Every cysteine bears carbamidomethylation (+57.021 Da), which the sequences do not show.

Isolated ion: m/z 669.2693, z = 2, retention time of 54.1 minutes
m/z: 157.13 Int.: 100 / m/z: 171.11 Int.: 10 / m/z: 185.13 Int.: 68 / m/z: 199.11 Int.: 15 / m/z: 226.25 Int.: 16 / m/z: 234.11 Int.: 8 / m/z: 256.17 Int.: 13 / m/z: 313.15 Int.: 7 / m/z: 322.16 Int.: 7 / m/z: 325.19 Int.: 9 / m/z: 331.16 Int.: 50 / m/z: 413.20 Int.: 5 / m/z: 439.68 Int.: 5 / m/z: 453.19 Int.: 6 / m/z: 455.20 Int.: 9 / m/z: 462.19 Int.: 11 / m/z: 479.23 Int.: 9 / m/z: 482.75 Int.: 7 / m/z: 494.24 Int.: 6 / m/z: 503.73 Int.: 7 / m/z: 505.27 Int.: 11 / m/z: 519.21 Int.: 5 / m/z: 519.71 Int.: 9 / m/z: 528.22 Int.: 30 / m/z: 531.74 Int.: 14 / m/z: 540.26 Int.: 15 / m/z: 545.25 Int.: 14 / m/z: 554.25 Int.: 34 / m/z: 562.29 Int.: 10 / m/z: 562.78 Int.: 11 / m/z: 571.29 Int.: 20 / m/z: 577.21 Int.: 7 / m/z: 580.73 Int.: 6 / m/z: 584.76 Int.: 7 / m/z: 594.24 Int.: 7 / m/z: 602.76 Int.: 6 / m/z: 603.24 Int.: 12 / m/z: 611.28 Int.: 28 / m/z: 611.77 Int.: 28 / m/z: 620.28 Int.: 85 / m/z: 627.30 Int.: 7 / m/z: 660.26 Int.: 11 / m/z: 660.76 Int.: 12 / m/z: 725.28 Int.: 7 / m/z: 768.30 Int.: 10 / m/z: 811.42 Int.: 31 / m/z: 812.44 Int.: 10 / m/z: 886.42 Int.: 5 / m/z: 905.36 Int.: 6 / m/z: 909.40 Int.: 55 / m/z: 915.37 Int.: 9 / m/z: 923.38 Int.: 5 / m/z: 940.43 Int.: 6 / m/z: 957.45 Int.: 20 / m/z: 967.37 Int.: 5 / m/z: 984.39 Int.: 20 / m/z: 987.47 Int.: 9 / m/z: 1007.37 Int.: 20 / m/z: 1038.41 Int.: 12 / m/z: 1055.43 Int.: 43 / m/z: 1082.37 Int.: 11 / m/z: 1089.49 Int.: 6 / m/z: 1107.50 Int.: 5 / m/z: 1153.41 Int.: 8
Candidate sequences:
* ALAS[Phospho]FRS[Phospho]NPTN | very high
PTMs: phosphorylation on S4 and phosphorylation on S7; Elemental formula: C50H82N16O23P2; Precursor mass error: +2.0 ppm; Source protein: Probable aquaporin PIP2-8 (PIP2-8, Q9ZVX8); Residues: 268-278; Taxon: Arabidopsis thaliana; Precursor neutral mass: 1336.524 Da; Order not shown by the fragments: A1-L2, R6-N8
Annotated peaks: a2+ at 157.13, parent-H3PO4++ at 620.28, b2+ at 185.13, b8-H3PO4+ at 909.40, y3+ at 331.16, y9-H3PO4+ at 1055.43, b10-H3PO4++ at 554.25, y9-H3PO4++ at 528.22, b8+ at 1007.37, y8-H3PO4+ at 984.39, int. PT at 199.11, b3+ at 256.17, b10++ at 603.24, parent-NH3++ at 660.76, y8+ at 1082.37, parent-H2O++ at 660.26, int. PT-CO at 171.11, y6+ at 768.30, b8-H3PO4++ at 455.20, y7+ at 915.37, b4-H3PO4+ at 325.19, y9+ at 1153.41, y2+ at 234.11, b10-H2O++ at 594.24, y3-H2O+ at 313.15, b9-H3PO4++ at 503.73, y10-H3PO4++ at 584.76, y9++ at 577.21, b10-H3PO4+ at 1107.50

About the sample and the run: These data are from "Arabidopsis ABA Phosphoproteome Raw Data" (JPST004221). organism=Arabidopsis thaliana. Sample conditions: strain: Col-0; genotype: wild type; material: shoot; treatment: abscisic acid (ABA); dose: 50 µM; time: 90 min; extract: phosphopeptide enrichment (HAMMOC). Digested with trypsin. Fragmentation by HCD; spectra measured on Q Exactive.